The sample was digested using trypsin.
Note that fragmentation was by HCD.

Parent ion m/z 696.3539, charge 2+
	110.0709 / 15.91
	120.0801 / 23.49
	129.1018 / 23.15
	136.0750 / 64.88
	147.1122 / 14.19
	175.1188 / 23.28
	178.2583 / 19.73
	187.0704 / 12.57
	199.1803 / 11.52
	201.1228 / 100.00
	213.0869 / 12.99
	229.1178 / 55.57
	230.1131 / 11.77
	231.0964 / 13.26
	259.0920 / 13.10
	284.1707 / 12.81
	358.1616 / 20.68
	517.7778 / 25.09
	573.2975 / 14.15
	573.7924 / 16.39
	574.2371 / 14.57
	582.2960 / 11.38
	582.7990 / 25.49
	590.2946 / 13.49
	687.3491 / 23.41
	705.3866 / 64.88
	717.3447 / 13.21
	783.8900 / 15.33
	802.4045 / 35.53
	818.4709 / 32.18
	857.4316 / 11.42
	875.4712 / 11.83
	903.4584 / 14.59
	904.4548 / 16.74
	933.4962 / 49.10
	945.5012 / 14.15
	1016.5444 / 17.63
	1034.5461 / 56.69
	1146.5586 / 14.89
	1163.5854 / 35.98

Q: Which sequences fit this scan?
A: DLETDISSLKDR
Certainty: 99%
Other contenders: -

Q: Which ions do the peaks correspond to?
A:
- 201.1228: a2
- 705.3866: y6
- 1034.5461: y9
- 229.1178: b2
- 933.4962: y8
- 1163.5854: y10
- 818.4709: y7
- 517.7778: y9²⁺
- 687.3491: prec-H2O²⁺
- 175.1188: y1
- 358.1616: b3
- 1016.5444: y9-H2O
- 573.7924: y10-NH3²⁺
- 1146.5586: y10-NH3
- 574.2371: b5
- 573.2975: y10-H2O²⁺
- 231.0964: int(ET)
- 213.0869: int(ET-H2O)
- 582.2960: y10²⁺

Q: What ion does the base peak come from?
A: m/z 201.1228 is a2: the first 2 residues (DL), charge 1+, minus CO.

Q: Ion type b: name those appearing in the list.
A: b2, b3 and b5.

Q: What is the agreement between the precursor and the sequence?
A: Since the calculated m/z is 696.3543, the error works out to -0.5 ppm.

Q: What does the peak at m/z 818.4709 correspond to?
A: The peak at m/z 818.4709 comes from y7, that is, the last 7 residues (ISSLKDR), charge 1+.